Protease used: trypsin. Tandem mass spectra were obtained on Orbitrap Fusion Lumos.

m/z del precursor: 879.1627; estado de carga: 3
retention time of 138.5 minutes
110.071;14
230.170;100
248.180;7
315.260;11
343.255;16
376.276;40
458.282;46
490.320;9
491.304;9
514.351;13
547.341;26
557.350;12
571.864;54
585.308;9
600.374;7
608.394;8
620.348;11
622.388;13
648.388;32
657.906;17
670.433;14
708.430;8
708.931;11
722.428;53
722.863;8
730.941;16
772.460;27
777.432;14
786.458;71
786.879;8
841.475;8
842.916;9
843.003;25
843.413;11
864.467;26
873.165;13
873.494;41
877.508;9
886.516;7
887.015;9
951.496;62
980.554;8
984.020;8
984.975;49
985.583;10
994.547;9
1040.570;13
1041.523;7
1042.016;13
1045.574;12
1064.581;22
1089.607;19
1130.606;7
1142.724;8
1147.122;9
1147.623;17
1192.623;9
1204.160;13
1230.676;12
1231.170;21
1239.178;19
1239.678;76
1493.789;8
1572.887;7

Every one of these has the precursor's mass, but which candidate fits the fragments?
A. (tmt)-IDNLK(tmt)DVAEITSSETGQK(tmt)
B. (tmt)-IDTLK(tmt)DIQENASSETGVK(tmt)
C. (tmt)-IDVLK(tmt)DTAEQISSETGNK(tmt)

Which one? C, (tmt)-IDVLK(tmt)DTAEQISSETGNK(tmt).

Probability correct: 0.99
Labelled peaks:
- intact tag, 230.170
- a1, 315.260
- b1, 343.255
- y1, 376.276
- b2, 458.282
- y2, 490.320
- b5^2+, 514.351
- y3, 547.341
- b3, 557.350
- b6^2+, 571.864
- b7^2+, 622.388
- y4, 648.388
- b8^2+, 657.906
- b4, 670.433
- b9^2+, 722.428
- y5, 777.432
- b10^2+, 786.458
- b11^2+, 843.003
- y6, 864.467
- parent-18^3+, 873.165
- parent-17^3+, 873.494
- b12-18^2+, 877.508
- b12^2+, 886.516
- b12^2+ M+1, 887.015
- y7, 951.496
- b14^2+, 994.547
- y8, 1064.581
- y16^2+, 1089.607
- b17^2+, 1130.606
- b6, 1142.724
- y17^2+, 1147.122
- y17^2+ M+1, 1147.623